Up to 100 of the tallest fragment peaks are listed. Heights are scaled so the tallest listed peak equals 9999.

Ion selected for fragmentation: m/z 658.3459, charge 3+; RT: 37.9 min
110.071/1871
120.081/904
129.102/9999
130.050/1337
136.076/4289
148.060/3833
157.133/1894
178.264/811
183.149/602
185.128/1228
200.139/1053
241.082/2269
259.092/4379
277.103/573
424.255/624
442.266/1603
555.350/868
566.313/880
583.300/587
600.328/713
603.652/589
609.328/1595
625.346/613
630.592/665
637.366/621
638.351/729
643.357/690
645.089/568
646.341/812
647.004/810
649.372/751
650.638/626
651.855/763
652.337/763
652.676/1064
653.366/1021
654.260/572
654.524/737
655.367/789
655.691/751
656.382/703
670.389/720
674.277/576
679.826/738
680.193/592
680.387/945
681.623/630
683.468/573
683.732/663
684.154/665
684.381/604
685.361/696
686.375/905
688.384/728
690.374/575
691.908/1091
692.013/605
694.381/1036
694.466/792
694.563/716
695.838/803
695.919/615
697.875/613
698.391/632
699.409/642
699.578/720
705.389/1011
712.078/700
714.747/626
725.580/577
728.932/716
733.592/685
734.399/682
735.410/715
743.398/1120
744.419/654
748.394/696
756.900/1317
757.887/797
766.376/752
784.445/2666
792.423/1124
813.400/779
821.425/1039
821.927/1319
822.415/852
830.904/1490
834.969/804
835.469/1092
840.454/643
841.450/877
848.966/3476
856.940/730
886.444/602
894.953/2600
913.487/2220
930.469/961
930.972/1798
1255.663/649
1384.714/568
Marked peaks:
* 148.060 = y1
* 277.103 = y2
* 766.376 = y13 2+
* 830.904 = y14 2+
* 894.953 = y15 2+
* 930.469 = y16 2+
* 185.128 = b2
* 442.266 = b4
* 555.350 = b5
* 691.908 = b12 2+
* 784.445 = b14 2+
* 848.966 = b15 2+
* 913.487 = b16 2+
* 130.050 = y1-H2O
* 259.092 = y2-H2O
* 886.444 = y15-NH3 2+
* 424.255 = b4-H2O
* 840.454 = b15-NH3 2+
* 157.133 = a2
* 652.337 = parent-H2O 3+
* 652.676 = parent-H2O 3+ isotope
* 930.972 = y16 2+ isotope
What it could be:
1. LAKELTAEKRLEGQEEE 99%
Modifications: none
Chemical formula: C83H141N23O32
Theoretical neutral mass: 1972.0113 Da
Share of listed intensity explained: 33%
Bonds covered: 9 of 16
Organism: Homo sapiens
Residues the ladder does not order: T6-E12, G13-Q14

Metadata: Sample species: Homo sapiens. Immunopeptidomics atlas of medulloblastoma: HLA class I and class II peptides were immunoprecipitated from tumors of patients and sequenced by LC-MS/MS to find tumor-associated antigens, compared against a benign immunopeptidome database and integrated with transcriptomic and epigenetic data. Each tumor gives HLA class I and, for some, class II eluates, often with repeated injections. Measurement was carried out with no protease digestion. These are HCD spectra acquired on Orbitrap Fusion Lumos.